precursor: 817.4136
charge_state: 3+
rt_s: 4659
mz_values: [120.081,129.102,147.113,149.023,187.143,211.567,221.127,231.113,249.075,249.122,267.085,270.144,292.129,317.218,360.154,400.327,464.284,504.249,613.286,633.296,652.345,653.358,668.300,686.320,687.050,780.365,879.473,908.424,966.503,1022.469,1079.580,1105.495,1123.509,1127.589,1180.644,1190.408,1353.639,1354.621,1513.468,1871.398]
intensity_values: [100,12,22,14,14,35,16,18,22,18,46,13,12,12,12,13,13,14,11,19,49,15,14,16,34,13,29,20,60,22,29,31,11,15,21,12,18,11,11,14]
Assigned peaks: y1 +K (147.113), y3 +GI (317.218), y4 +F (464.284), y6 +GM (652.345), y8 +NL (879.473), y9 +S (966.503), y10 +I (1079.580), y11 +T (1180.644), b2 +[+27.9949]-LQ (270.144), b4 +PH (504.249), b5 +E (633.296), b6 +F (780.365), b7 +Q (908.424), b9 +GG (1022.469), b10 +T (1123.509), b12++ +FT (686.320), y1-H2O (129.102), b10-H2O (1105.495), b12-H2O (1353.639), b12-NH3 (1354.621), internal TF-CO (221.127), internal TF-H2O (231.113), internal TF (249.122), imm F (120.081), y6 13C (653.358)
Proposed sequence: [+27.9949]-LQPHEFQGGTFTISNLGMFGIK, 0.80; or anything else, 0.20

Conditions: Species listed for the study: Mus musculus and Rattus norvegicus. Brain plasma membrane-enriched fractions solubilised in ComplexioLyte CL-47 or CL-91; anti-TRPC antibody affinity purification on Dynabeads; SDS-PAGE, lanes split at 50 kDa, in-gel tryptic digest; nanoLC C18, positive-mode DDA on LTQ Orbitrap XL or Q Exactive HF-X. Recorded for this sample: material: brain plasma membrane-enriched fraction; genotype: TRPC1 knockout; treatment: affinity purification with anti-TRPC1 antibodies (1A+1B); extract: solubilised in ComplexioLyte CL-91. The peptides come from proteins digested with trypsin.